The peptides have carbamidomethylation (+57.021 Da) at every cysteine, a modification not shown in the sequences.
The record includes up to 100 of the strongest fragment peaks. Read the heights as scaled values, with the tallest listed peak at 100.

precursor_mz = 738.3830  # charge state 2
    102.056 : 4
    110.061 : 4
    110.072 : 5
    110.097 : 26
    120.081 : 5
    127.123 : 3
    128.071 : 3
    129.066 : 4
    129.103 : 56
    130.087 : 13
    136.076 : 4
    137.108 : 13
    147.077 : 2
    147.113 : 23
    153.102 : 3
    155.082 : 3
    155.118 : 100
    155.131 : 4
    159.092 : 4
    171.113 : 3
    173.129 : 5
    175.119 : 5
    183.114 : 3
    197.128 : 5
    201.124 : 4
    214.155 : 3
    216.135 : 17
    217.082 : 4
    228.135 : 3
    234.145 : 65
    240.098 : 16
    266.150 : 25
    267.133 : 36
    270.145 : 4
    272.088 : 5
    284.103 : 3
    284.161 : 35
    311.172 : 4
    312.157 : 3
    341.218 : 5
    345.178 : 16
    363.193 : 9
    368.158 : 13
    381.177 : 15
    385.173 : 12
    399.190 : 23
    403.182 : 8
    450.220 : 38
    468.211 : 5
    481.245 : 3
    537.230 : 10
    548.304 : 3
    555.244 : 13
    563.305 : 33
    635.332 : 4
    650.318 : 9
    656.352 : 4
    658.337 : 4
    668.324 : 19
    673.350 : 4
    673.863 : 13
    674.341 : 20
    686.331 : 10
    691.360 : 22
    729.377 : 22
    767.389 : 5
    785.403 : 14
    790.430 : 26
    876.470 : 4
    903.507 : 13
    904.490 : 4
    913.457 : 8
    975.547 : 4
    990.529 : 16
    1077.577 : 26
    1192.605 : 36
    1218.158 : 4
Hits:
1. (+26)-EKDSSLVQLSESK (0.90)
Calculated mass: 1474.7515 Da
Error: -0.0 ppm
Matched intensity: 69%
From protein: Calcium-binding and coiled-coil domain-containing protein 1 (CALCOCO1, Q9P1Z2)
Location: 457-469
Species: Homo sapiens
Observed mass: 1474.751 Da
Residues whose order the peaks leave open: E1-K2
Matched peaks: 234.145 (y2) | 129.103 (y1-H2O) | 450.220 (y4) | 267.133 (b2-NH3) | 1192.605 (y11) | 284.161 (b2) | 563.305 (y5) | 790.430 (y7) | 1077.577 (y10) | 266.150 (b2-H2O) | 147.113 (y1) | 399.190 (b3) | 729.377 (prec-H2O 2+) | 691.360 (y6) | 674.341 (y6-NH3) | 668.324 (b6-H2O) | 216.135 (y2-H2O) | 990.529 (y9) | 345.178 (y3-H2O) | 381.177 (b3-H2O) | 785.403 (b7) | 130.087 (y1-NH3) | 903.507 (y8) | 555.244 (b5-H2O) | 686.331 (b6) | 363.193 (y3) | 403.182 (int. DSSL) | 913.457 (b8) | 767.389 (b7-H2O) | 173.129 (int. SL-CO) | 468.211 (b4-H2O) | 341.218 (int. LVQ) | 201.124 (int. SL) | 658.337 (a6) | 102.056 (imm(E)) | 673.350 (y6-H2O) | 217.082 (int. SE) | 183.114 (int. SL-H2O) | 228.135 (int. VQ) | 128.071 (a1)

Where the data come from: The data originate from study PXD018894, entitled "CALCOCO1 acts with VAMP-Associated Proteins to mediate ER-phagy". Sample source (organism): Homo sapiens. Proteolysis was carried out with trypsin. Mass spectrometer: Q Exactive. Fragmentation method: HCD.